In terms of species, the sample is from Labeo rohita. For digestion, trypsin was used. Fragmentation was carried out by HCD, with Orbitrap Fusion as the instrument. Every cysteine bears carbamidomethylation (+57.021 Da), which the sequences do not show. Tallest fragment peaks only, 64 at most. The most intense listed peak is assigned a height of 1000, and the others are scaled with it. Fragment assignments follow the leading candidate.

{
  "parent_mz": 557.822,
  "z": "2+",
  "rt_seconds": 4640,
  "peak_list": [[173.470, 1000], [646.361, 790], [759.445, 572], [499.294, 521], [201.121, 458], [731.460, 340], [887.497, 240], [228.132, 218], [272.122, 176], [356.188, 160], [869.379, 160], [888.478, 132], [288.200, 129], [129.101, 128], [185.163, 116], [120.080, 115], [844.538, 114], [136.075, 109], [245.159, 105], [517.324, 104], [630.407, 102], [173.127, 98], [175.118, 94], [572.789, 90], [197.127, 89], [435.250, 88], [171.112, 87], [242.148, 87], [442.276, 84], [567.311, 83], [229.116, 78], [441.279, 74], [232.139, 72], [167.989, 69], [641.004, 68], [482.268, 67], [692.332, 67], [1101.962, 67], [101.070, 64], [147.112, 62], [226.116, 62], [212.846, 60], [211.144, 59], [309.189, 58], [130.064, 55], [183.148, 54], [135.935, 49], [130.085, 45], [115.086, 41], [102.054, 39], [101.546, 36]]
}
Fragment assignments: 101.070 is immonium Q | 120.080 is immonium F | 175.118 is y1 | 228.132 is b3 | 232.139 is y2 | 356.188 is b4 | 442.276 is y4 | 482.268 is y5-NH3 | 499.294 is y5 | 646.361 is y6 | 759.445 is y7 | 887.497 is y8
Assignment: GGIQLFGPLGR (99%)
Theoretical neutral mass: 1113.6295 Da
Backbone bonds with an ion: 7 of 10
Residues whose order the peaks leave open: G1-I3, P8-L9